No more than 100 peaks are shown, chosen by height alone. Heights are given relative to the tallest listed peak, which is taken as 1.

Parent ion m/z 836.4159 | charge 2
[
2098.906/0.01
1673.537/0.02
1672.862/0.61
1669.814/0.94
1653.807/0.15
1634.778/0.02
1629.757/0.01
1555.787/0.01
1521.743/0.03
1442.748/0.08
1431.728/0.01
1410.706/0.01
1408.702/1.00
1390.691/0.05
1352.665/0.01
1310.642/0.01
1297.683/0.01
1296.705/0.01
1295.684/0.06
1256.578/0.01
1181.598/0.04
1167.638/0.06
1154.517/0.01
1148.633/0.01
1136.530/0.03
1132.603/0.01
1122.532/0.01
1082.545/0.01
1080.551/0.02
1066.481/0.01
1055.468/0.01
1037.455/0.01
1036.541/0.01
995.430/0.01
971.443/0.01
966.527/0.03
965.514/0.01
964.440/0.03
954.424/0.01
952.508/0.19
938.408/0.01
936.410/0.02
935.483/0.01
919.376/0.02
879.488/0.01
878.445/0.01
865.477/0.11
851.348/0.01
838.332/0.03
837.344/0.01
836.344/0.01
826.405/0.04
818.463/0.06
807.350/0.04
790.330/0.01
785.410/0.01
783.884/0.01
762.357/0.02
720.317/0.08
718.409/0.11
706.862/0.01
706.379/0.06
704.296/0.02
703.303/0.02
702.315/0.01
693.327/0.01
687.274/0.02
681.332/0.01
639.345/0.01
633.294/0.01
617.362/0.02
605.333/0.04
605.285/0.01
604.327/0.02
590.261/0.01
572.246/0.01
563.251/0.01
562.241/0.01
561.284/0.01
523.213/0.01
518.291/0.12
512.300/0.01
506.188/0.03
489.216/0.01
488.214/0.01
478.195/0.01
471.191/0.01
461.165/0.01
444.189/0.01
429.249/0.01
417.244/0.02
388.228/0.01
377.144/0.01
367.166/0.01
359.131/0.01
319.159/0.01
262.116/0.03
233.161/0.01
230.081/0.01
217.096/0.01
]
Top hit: DNFEK[hydroxyisobutyryl]SFTVTELR
Reliability: 90%
Mods: hydroxyisobutyrylation on K5 | Calculated mass: 1670.8152 Da | Precursor error: +1.2 ppm | Backbone bonds with an ion: 9 of 12 | Source protein: Endoribonuclease LACTB2 (Lactb2, Q99KR3) | Protein positions: 230-242 | Organism: Mus musculus | Neutral mass: 1670.817 Da
Peak assignments:
y3+	417.244
y4+	518.291
y5+	617.362
y6+	718.409
y7+	865.477
y8+	952.508
y10+	1295.684
y11+	1442.748
b3+	377.144
b4+	506.188
b5+	720.317
b6+	807.350
b7+	954.424
b8+	1055.468
y8-NH3+	935.483
y9-H2O+	1148.633
y10-H2O++	639.345
b3-H2O+	359.131
b5-H2O+	702.315
b6-NH3+	790.330
b7-H2O+	936.410
b8-H2O+	1037.455
b9-H2O+	1136.530
a4+	478.195

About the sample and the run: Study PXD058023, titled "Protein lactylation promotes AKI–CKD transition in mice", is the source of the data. Material from Mus musculus was analysed. Sample details: material: kidney. enzyme=trypsin. Spectra were acquired on timsTOF Pro. Peaks come from MaxQuant's processed lists, in which most multiply charged fragments are given as 1+.